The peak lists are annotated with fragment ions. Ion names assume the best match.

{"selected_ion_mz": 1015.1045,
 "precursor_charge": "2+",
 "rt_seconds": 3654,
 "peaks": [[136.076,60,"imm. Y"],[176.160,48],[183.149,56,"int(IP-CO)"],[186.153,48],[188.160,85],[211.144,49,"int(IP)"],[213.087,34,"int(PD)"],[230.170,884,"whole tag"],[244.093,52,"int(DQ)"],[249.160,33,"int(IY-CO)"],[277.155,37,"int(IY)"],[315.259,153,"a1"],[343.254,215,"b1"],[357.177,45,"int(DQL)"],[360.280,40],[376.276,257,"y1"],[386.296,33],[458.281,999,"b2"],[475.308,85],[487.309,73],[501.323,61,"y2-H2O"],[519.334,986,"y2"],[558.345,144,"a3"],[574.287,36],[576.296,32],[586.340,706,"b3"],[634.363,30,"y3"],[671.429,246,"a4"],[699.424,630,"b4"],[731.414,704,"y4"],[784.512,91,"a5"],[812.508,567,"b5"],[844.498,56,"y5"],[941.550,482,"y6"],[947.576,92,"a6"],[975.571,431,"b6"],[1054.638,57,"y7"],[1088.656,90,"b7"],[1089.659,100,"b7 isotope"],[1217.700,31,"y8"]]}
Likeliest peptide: (tmt)-LDQLIYIPLPDE(me)K(tmt) (prob. 90%)
PTMs: a TMT 6/10/11-plex tag on the N-terminus, methylation on E12 and a TMT 6/10/11-plex tag on K13 | Molecular formula: C90[13C]8H159N17[15N]2O26 | Mass error: +1.6 ppm | Cleavages seen: 12 of 12 | From protein: Transitional endoplasmic reticulum ATPase (Vcp, Q01853) | Position in protein: 639-651 | Species: Mus musculus | Measured neutral mass: 2028.194 Da | Order taken from the database: none

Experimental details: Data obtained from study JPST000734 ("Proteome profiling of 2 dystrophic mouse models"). This sample is of Mus musculus origin. Conditions of this sample: strain: C57BL/6 background; material: tibialis anterior muscle; health: mixed: healthy and Duchenne muscular dystrophy models; time: 16 weeks of age; multiplexed genotypes: wild type, mdx, mdx52 (3 mice each); fraction: IEF fraction 24. Digestion was done with trypsin. Data were collected with HCD fragmentation on Q Exactive.